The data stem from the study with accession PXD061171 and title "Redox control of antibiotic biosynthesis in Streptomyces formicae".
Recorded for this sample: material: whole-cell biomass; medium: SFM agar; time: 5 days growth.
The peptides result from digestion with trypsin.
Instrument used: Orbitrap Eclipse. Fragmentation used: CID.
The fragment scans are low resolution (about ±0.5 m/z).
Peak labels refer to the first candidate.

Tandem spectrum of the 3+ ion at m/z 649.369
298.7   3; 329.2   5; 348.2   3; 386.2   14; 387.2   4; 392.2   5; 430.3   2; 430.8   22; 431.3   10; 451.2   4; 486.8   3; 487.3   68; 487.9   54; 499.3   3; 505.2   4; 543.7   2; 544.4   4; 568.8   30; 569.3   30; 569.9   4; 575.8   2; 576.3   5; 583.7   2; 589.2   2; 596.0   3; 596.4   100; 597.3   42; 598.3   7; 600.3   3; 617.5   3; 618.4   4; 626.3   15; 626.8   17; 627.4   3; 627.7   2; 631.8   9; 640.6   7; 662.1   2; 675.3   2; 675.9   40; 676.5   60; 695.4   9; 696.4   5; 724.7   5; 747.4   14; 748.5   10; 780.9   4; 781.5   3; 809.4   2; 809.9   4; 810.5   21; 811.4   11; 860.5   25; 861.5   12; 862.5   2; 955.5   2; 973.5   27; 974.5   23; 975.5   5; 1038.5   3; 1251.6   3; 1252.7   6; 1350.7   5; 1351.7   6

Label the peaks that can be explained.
{"y3": 329.2, "y4": 386.2, "y5": 499.3, "y6": 596.4, "y6++": 298.7, "y7": 695.4, "y7++": 348.2, "y8": 810.5, "y10++": 543.7, "b2": 505.2, "b3": 618.4, "b4": 747.4, "b5": 860.5, "b5++": 430.8, "b7++": 568.8, "b8": 1251.6, "b8++": 626.8, "b9": 1350.7, "b9++": 675.9, "b11++": 780.9, "b12++": 809.4, "b8-H2O++": 617.5, "y9++ or b2-H2O": 487.3, "y9 or b6": 973.5, "y4 iso1": 387.2, "y6 iso1": 597.3, "y7 iso1": 696.4, "y8 iso1": 811.4, "b5 iso1": 861.5}

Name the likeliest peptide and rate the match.
[TMTpro]-EALELLYDVPLGPGR
ID confidence: firm

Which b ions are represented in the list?
b2, b3, b4, b5, b7, b8, b9, b11 and b12.

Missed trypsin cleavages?
Zero missed sites.